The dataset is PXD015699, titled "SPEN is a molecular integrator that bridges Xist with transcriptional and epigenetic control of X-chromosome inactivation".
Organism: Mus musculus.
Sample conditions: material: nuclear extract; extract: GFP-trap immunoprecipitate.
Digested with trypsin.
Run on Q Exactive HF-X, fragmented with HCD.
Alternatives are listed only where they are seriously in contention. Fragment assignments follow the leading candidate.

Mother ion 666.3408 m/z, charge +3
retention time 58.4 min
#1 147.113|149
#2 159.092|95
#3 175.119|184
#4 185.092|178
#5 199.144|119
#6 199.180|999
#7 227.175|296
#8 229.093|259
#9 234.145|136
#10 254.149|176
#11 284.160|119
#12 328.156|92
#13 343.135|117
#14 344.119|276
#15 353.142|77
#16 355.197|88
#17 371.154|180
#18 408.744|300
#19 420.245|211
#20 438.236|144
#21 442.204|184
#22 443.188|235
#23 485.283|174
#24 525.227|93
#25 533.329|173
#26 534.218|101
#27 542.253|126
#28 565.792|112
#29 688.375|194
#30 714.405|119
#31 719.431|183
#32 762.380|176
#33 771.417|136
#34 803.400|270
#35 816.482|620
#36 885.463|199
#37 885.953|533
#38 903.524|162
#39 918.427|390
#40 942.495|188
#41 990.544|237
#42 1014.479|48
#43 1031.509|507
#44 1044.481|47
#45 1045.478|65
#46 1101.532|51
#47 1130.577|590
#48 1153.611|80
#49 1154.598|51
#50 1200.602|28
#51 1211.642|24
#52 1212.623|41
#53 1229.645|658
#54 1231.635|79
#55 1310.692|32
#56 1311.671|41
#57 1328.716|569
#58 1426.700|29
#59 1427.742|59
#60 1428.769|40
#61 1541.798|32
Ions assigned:
mz,ion
147.113,y(1) +K
234.145,y(2) +S
420.245,y(4) +SV
533.329,y(5) +I
719.431,y(7) +SV
816.482,y(8) +P
408.744,y(8) 2+
903.524,y(9) +S
990.544,y(10) +S
1153.611,y(11) +Y
1426.700,y(14) +GSE
762.380,y(15) 2+ +P
254.149,b(3)-H2O
355.197,b(4)-H2O
284.160,internal-PSV
371.154,internal-PGSE
534.218,internal-PGSEY
Proposed sequence: ASLTTPGSEYSSPSVISVSK
Certainty: 99%
Also possible: none close
PTMs: none
Chemical formula: C86H141N21O33
Precursor error: +0.3 ppm
Explained intensity: 26%
Source protein: Krueppel-like factor 4 (Klf4, Q60793)
Protein positions: 230-249
Order not fixed by the main ion series: A1-T5, G7-E9, S14-V15, S17-V18